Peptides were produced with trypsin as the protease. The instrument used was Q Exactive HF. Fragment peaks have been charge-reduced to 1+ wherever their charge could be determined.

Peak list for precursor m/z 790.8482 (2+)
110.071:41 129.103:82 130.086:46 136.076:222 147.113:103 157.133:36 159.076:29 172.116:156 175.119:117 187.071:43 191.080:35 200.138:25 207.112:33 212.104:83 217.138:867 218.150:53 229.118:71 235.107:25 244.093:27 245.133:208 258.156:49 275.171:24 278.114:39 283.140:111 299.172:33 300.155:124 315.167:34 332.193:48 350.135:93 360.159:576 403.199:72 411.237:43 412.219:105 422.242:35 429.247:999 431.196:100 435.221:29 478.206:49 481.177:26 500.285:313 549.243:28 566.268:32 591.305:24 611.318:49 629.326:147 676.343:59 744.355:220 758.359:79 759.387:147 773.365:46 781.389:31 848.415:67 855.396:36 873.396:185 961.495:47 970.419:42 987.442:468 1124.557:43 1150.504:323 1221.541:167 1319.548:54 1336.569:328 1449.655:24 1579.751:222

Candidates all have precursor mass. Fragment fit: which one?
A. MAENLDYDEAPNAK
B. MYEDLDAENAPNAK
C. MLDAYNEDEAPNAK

Answer: C
A count of matched b and y ions gives 8 for A, 6 for B and 16 for C.

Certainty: near certain, 99%
Peak identities:
y1	147.11
y2	218.15
y3	332.19
y4	429.25
y5	500.29
y6	629.33
y7	744.36
y8	873.40
y9	987.44
y10	1150.50
y11	1221.54
y12	1336.57
y13	1449.66
b2	245.13
b3	360.16
b4	431.20
y1-H2O	129.10
y1-NH3	130.09
y2-H2O	200.14
y3-NH3	315.17
y4-H2O	411.24
y4-NH3	412.22
y6-H2O	611.32
y9-NH3	970.42
y12-NH3	1319.55
a2	217.14
a4	403.20
internal DA-CO	159.08
internal DA	187.07
internal AY-CO	207.11
internal PN	212.10
internal LD	229.12
internal AY	235.11
internal NE	244.09
internal YN	278.11
internal APN	283.14
internal LDA	300.16
internal DAY	350.14
imm(Y)	136.08